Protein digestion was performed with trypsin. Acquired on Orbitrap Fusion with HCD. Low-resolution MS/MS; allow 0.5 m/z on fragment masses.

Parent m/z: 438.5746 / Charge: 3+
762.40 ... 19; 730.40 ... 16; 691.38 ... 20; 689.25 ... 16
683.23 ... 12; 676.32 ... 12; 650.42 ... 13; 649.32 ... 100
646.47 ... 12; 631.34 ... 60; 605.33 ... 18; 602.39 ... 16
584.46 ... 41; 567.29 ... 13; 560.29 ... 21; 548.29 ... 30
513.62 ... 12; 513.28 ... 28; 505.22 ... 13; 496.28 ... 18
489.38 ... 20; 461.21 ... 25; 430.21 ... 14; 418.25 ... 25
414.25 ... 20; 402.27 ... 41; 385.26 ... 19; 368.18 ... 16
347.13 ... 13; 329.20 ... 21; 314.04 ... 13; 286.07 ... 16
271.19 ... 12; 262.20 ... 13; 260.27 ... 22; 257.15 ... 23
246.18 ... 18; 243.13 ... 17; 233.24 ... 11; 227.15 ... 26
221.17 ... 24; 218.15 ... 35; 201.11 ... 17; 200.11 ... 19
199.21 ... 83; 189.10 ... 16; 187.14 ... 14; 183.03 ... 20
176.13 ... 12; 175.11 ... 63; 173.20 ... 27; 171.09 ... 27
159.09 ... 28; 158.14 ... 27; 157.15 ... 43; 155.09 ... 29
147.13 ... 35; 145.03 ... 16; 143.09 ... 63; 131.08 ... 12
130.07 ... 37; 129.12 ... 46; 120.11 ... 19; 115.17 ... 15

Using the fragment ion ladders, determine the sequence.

From precursor m/z 438.5746 and charge 3+, the neutral mass comes to 1312.702 Da.

y series, reading in from the C-terminus, initial value water plus a proton (19.018):
y1 147.13: +128.11 = K/Q
y2 218.15: +71.02 = A
y3 347.13: +128.98 = E
y4 418.25: +71.12 = A
y5 489.38: +71.13 = A
y6 560.29: +70.91 = A
y7 631.34: +71.05 = A
y8 730.40: +99.06 = V
Gap from the last y ion to MH+: 583.31 = a stretch of undetermined residues

b ladder (N-terminus first), start = proton (1.007):
b ion 271.19: +270.18 = tentatively N + R, order unknown
b ion 385.26: +114.07 = N
b ion 513.28: +128.02 = K/Q

Joining the ladders at b 513.28 and y 730.40: 71.04 = A

Putting the steps together: (270.18 Da)N(K/Q)AVAAAAEA(K/Q). This is not a full sequence.

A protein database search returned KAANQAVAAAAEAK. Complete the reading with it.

270.18 = KAA (calculated 270.169)
Its calculated mass is 1312.710 Da, and the precursor gives 1312.702.

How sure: firm
Peak labels: 147.13 is y1+, 218.15 is y2+, 347.13 is y3+, 418.25 is y4+, 489.38 is y5+, 560.29 is y6+, 631.34 is y7+, 730.40 is y8+, 271.19 is b3+, 385.26 is b4+, 513.28 is b5+, 257.15 is b5++, 129.12 is y1-H2O+, 329.20 is y3-H2O+, 368.18 is b4-NH3+, 496.28 is b5-NH3+, 567.29 is b6-NH3+, 584.46 is b13++ or b6+